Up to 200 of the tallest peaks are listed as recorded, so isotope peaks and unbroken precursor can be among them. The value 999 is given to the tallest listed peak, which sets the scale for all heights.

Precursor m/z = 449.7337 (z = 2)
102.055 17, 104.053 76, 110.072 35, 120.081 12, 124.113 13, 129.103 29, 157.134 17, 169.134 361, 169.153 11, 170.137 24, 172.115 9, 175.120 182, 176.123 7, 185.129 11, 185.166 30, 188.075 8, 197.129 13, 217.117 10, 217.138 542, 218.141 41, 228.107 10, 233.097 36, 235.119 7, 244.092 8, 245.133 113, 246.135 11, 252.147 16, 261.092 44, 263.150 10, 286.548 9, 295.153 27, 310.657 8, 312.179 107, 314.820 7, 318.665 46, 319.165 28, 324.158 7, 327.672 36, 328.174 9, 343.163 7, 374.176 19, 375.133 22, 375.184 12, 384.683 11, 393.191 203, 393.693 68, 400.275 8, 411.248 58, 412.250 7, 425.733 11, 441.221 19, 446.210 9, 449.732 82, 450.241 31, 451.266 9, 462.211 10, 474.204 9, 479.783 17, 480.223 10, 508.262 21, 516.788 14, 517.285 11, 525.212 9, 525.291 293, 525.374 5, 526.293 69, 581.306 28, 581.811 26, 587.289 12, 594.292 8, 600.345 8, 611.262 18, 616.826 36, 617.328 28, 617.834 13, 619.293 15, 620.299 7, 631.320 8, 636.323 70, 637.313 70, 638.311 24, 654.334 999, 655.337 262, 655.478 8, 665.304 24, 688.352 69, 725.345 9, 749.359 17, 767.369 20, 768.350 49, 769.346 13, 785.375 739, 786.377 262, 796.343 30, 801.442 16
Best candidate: IMENVHR
How sure: 99%
Runners-up: none found
PTMs: none; Formula: C37H63N13O11S; Mass error: +4.2 ppm; Intensity explained: 81%; Cleavages seen: 6 of 6; Protein: Acetyltransferase (SAMN02745219_01243, A0A1M6ELP2); Cleavage: one end was not made by the enzyme; Residues the ladder does not order: none
Identified fragments: 102.055 imm(E); 104.053 imm(M); 110.072 imm(H); 175.120 y1; 176.123 y1 13C; 217.138 a2; 218.141 a2 13C; 233.097 internal ME-CO; 244.092 internal EN; 245.133 b2; 246.135 b2 13C; 261.092 internal ME; 263.150 y4^2; 295.153 y2-NH3; 312.179 y2; 318.665 y5-H2O^2; 319.165 y5-H2O^2 13C; 327.672 y5^2; 328.174 y5^2 13C; 343.163 internal ENV; 374.176 b3; 375.133 internal MEN; 393.191 y6^2; 393.693 y6^2 13C; 411.248 y3; 412.250 y3 13C; 441.221 parent-NH3^2; 449.732 parent^2; 474.204 internal MENV; 480.223 internal ENVH; 508.262 y4-NH3; 525.291 y4; 526.293 y4 13C; 587.289 b5; 636.323 y5-H2O; 637.313 y5-NH3; 638.311 y5-NH3 13C; 654.334 y5; 655.337 y5 13C; 767.369 y6-H2O; 768.350 y6-NH3; 769.346 y6-NH3 13C; 785.375 y6; 786.377 y6 13C

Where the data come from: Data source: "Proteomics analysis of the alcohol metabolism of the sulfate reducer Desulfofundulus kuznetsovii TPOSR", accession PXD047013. Sampled organism(s): Desulfofundulus sp. TPOSR. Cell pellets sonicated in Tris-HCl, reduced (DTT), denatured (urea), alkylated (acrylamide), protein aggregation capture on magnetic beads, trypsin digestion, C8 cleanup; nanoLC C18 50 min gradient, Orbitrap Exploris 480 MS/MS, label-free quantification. Sample details: strain: TPOSR (DSM 110707); genome: GCF_011393055.1; material: cells; treatment: lactate (20 mM) as electron donor; time: mid-exponential phase. Proteins were digested with trypsin. Peptides were fragmented with HCD and the spectra were recorded on Orbitrap Exploris 480.